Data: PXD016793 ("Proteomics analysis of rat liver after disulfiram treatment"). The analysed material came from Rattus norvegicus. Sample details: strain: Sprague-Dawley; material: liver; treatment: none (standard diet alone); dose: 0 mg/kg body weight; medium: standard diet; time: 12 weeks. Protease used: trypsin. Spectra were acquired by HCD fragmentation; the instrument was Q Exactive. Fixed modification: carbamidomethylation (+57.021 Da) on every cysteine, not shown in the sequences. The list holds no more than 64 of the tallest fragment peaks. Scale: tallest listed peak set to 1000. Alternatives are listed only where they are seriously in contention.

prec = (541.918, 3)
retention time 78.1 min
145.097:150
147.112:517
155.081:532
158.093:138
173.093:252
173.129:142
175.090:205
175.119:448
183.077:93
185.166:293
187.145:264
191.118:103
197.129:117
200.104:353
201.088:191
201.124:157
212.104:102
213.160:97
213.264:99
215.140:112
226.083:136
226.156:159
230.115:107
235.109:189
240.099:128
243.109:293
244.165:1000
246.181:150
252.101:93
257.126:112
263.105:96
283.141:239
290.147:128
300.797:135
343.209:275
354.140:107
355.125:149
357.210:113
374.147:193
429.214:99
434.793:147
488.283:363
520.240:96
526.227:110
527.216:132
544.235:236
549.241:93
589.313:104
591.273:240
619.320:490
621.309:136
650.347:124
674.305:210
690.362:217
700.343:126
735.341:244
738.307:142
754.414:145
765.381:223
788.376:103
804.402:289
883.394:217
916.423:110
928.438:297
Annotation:
155.08 → b2-18
147.11 → y1
619.32 → y5
488.28 → y4
804.40 → y7
173.09 → b2
283.14 → b3-18
544.24 → b5
690.36 → y6
374.15 → int. MNQ
246.18 → y2
145.10 → a2
527.22 → b5-17
357.21 → y3-17
526.23 → b5-18
916.42 → y8-17
429.21 → b4
Best hit: ATQQDFENAMNQVK, probability 99%
Mods: none | Monoisotopic mass: 1622.7359 Da | Matched intensity: 33% | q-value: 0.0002 | Protein's organism: Rattus norvegicus | Residues whose order the peaks leave open: A1-T2, F6-E7, N11-Q12